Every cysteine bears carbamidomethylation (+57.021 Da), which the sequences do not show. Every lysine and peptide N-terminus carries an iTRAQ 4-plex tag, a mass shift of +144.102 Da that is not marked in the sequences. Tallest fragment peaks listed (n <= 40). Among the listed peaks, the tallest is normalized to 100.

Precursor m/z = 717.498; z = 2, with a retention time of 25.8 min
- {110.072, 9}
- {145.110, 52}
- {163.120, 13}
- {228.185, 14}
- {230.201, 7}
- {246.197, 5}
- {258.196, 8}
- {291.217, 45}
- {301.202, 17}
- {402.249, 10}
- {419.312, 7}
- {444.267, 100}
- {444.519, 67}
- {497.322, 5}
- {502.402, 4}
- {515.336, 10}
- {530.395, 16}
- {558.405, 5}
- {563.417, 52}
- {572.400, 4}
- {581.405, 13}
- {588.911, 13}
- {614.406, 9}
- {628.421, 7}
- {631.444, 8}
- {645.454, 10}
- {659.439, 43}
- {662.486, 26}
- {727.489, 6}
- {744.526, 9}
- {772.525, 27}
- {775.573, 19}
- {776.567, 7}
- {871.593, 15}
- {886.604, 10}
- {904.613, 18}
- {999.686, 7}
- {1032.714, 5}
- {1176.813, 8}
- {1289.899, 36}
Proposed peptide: IKEIVKK (confident, 98%)
Residues whose order the peaks leave open: none
Peak annotations: 145.110 whole tag | 230.201 a1+ | 258.196 b1+ | 291.217 y1+ | 402.249 internal KE | 497.322 internal KEI-H2O | 502.402 a2+ | 515.336 internal KEI | 530.395 b2+ | 563.417 y2+ | 572.400 b6++ | 588.911 y6++ | 614.406 internal KEIV | 631.444 a3+ | 645.454 y3-NH3+ | 659.439 b3+ | 662.486 y3+ | 744.526 a4+ | 772.525 b4+ | 775.573 y4+ | 871.593 b5+ | 886.604 y5-H2O+ | 904.613 y5+ | 1176.813 y6+

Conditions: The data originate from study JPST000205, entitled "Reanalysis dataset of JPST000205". Material from Homo sapiens was analysed. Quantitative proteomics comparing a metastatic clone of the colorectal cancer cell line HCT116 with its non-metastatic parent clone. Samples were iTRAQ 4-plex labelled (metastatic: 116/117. Sample details: strain: HCT116; material: cells; health: colorectal cancer; itraq mix: metastatic clone (116, 117) vs non-metastatic parent clone (114, 115). Enzyme used for proteolysis: trypsin. The instrument in this experiment was LTQ Orbitrap Velos.